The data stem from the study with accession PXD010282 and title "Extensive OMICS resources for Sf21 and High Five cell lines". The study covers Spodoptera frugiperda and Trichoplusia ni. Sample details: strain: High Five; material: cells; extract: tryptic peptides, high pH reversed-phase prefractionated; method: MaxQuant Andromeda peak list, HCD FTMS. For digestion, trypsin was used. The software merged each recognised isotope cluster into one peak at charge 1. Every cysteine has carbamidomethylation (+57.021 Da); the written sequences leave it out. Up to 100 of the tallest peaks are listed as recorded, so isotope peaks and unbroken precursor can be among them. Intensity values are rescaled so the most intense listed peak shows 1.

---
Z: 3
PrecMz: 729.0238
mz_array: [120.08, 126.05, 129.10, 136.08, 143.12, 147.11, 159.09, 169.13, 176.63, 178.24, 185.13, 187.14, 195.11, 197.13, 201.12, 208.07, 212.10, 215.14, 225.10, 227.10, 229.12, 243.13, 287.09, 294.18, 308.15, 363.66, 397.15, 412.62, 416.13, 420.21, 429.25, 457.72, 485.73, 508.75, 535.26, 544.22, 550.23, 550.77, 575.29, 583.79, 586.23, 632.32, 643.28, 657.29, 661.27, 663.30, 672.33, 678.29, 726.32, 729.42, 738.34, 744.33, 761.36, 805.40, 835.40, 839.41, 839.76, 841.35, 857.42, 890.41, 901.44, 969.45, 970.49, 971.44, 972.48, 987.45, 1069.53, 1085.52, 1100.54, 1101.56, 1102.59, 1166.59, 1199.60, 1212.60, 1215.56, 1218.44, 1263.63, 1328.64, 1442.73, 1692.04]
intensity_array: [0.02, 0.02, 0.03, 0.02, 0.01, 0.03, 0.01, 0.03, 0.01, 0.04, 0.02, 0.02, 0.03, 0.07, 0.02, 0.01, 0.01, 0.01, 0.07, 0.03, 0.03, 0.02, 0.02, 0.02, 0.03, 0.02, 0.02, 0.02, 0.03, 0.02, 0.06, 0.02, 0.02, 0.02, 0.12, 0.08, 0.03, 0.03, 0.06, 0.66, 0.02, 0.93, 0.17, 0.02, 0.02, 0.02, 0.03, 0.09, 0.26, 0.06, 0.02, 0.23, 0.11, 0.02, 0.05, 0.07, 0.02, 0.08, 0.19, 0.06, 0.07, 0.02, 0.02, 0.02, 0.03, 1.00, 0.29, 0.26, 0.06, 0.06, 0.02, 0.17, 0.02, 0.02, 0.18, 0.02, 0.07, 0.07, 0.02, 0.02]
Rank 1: SHGDFVTIIDLPEGEHQYK
Confidence: 99%
PTMs: none
Chemical formula: C98H145N25O32
Calculated mass: 2184.0487 Da
Matched intensity: 51%
Bond coverage: 13 of 18
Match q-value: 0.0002
Ions assigned:
120.08 immonium F
129.10 y1-H2O
136.08 immonium Y
147.11 y1
187.14 internal-TI-CO
197.13 internal-TI-H2O
201.12 internal-VT
215.14 internal-TI
225.10 b2
227.10 internal-PE
229.12 internal-ID
363.66 b7-H2O^2+
397.15 b4
420.21 b8-H2O^2+
544.22 b5
550.77 y9^2+
575.29 y4
643.28 b6
678.29 internal-PEGEHQ
726.32 b7-H2O
744.33 b7
761.36 y6
839.41 b8-H2O
857.42 b8
890.41 y7
969.45 y8-H2O
970.49 b9
972.48 y17-NH3^2+
987.45 y8
1085.52 b10
1100.54 y9
1215.56 y10
1328.64 y11